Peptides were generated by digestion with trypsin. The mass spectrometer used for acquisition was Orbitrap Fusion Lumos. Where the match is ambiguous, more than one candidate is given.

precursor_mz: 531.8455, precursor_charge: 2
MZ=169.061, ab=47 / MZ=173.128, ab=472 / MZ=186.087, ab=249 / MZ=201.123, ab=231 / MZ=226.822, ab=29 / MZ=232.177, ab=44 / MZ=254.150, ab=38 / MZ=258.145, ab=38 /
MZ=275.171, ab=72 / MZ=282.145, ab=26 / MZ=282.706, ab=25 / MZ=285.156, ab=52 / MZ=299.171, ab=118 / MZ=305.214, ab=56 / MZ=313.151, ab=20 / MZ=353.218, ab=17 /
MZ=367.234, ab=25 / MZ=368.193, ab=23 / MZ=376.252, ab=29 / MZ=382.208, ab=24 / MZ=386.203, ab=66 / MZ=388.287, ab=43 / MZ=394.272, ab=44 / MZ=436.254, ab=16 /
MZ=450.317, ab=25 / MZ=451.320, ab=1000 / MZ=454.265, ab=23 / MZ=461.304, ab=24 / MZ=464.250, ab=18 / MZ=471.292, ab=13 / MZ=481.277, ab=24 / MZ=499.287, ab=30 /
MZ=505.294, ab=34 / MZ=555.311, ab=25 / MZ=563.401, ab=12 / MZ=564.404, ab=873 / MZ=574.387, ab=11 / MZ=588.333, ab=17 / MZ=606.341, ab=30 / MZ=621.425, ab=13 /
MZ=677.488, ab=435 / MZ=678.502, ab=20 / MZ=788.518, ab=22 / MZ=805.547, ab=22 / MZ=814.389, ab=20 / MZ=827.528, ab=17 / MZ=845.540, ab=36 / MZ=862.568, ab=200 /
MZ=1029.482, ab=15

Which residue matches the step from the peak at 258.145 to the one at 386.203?
It works out to 128.058, which fits glutamine (Q) (residue mass 128.059).

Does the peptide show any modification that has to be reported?
Yes. What should be reported: a TMTpro tag on K7.

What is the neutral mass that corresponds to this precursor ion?
1061.676 Da, from (m/z − 1.00728) × 2.

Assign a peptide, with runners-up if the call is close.
TVGQLLK[TMTpro] (0.90) or TVGQLIK[TMTpro] (0.05)
Leucine and isoleucine cannot be told apart here.

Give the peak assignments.
a2 173.13, internal-GQ 186.09, b2 201.12, b3 258.15, internal-VGQ 285.16, internal-GQL 299.17, whole tag 305.21, b4-H2O 368.19, b4 386.20, y1 451.32, a5 471.29, b5-H2O 481.28, b5 499.29, y2 564.40, y3 677.49, y4-NH3 788.52, y4 805.55, y5-NH3 845.54, y5 862.57

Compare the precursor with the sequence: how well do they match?
The error is -0.5 ppm, given a calculated m/z of 531.8457.

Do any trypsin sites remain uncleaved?
There are none.

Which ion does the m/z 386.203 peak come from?
At m/z 386.203 the ion is b4, which denotes the first 4 residues (TVGQ), charge 1+.